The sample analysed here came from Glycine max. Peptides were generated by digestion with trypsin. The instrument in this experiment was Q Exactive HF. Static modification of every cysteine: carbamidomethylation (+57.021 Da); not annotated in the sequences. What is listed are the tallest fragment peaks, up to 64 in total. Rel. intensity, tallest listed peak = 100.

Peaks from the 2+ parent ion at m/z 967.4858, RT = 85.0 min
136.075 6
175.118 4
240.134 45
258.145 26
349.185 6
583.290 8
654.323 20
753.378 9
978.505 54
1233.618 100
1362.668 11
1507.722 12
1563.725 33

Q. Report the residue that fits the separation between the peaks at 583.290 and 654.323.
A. The gap comes to 71.033. The residue that fits is alanine (A), residue mass 71.037.

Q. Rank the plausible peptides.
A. GTVIGGSEPSAPQVASFSSR
P(correct): 0.99

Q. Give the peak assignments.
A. 175.118 -> y1 | 240.134 -> b3-H2O | 258.145 -> b3 | 349.185 -> y3 | 583.290 -> y5 | 654.323 -> y6 | 753.378 -> y7 | 978.505 -> y9 | 1233.618 -> y12 | 1362.668 -> y13 | 1563.725 -> y16